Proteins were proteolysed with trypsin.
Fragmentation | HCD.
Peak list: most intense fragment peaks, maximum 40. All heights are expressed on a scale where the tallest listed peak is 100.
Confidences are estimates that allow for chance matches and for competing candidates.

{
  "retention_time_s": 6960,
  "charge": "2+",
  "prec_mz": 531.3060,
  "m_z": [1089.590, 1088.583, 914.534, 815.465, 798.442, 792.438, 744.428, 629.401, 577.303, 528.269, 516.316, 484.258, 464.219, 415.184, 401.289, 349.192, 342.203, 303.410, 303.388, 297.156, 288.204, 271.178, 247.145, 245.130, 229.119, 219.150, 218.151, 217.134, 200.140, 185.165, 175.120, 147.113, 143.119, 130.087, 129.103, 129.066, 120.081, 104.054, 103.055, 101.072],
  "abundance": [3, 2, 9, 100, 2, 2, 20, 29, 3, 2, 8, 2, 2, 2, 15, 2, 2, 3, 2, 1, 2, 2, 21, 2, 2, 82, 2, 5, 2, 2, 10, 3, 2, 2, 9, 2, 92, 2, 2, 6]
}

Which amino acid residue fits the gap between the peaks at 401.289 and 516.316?
Observed 115.027, residue mass 115.027, matched to aspartate (D).

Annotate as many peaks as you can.
120.081 -> immonium F, 175.120 -> y1, 219.150 -> a2, 229.119 -> int DL, 247.145 -> b2, 271.178 -> y2-NH3, 288.204 -> y2, 342.203 -> int LDL, 401.289 -> y3, 415.184 -> int ADLD, 516.316 -> y4, 629.401 -> y5, 744.428 -> y6, 798.442 -> y7-NH3, 815.465 -> y7, 914.534 -> y8

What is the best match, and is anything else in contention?
1) FVADLDLIR, 0.99

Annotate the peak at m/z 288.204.
mz=288.204; ion=y2; description=the last 2 residues (IR), charge 1+